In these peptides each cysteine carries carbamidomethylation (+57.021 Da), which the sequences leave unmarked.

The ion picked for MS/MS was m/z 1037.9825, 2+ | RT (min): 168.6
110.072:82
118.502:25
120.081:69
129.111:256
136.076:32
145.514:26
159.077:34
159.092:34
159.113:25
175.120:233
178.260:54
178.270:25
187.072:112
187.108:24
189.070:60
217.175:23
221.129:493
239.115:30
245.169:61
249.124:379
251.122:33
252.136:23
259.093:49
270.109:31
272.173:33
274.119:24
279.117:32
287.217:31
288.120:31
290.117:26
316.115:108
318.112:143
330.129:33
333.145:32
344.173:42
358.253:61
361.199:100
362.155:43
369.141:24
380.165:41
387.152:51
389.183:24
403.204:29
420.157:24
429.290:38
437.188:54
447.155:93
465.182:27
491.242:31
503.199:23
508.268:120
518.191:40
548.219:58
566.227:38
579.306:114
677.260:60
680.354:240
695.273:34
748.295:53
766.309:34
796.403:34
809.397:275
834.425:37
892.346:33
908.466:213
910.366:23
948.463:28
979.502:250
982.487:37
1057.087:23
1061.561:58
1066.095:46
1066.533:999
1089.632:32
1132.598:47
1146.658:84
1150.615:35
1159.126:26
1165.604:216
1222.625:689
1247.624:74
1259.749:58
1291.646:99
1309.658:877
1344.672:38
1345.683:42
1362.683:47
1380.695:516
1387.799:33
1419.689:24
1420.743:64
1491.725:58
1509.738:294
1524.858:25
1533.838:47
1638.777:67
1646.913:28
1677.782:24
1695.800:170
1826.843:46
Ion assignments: 175.120 is y1 +R, 361.199 is y2 +W, 508.268 is y3 +F, 579.306 is y4 +A, 680.354 is y5 +T, 809.397 is y6 +E, 908.466 is y7 +V, 979.502 is y8 +A, 1066.533 is y9 +S, 1165.604 is y10 +V, 1222.625 is y11 +G, 1309.658 is y12 +S, 1380.695 is y13 +A, 1509.738 is y14 +E, 1638.777 is y15 +E, 1695.800 is y16 +G, 1826.843 is y17 +M, 249.124 is b2 +TF, 380.165 is b3 +M, 437.188 is b4 +G, 566.227 is b5 +E, 695.273 is b6 +E, 766.309 is b7 +A, 910.366 is b9 +SG, 344.173 is y2-NH3, 491.242 is y3-NH3, 1291.646 is y12-H2O, 1362.683 is y13-H2O, 1491.725 is y14-H2O, 1677.782 is y16-H2O, 362.155 is b3-H2O, 548.219 is b5-H2O, 677.260 is b6-H2O, 748.295 is b7-H2O, 892.346 is b9-H2O, 221.129 is a2, 159.077 is internal-AS, 159.113 is internal-VS-CO, 187.072 is internal-GE, 187.108 is internal-VS, 189.070 is internal-MG, 251.122 is internal-FM-CO, 259.093 is internal-EE, 270.109 is internal-EAS-H2O, 279.117 is internal-FM, 288.120 is internal-EAS, 316.115 is internal-GEE, 318.112 is internal-MGE, 330.129 is internal-EEA, 387.152 is internal-GEEA, 447.155 is internal-MGEE, 465.182 is internal-FMGE, 120.081 is immonium F, 159.092 is immonium W
Candidate: TFMGEEASGVSAVETAFWR
How sure: 0.99
Precursor mass error: +1.9 ppm | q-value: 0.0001 | From protein: Probable 3-oxoacyl-(Acyl-acp) synthase II protein (RHE_CH02476, Q2K7D3) | Residues: 171-189 | Measured neutral mass: 2073.950 Da

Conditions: This sample is of Rhizobium etli CFN 42 origin. Sample conditions: strain: CFN42; material: free-living cells; setting: free-living culture; time: 6 h growth; medium: minimal medium with ammonium chloride and succinate. Cleaved with trypsin. MS/MS on LTQ, fragmentation by HCD.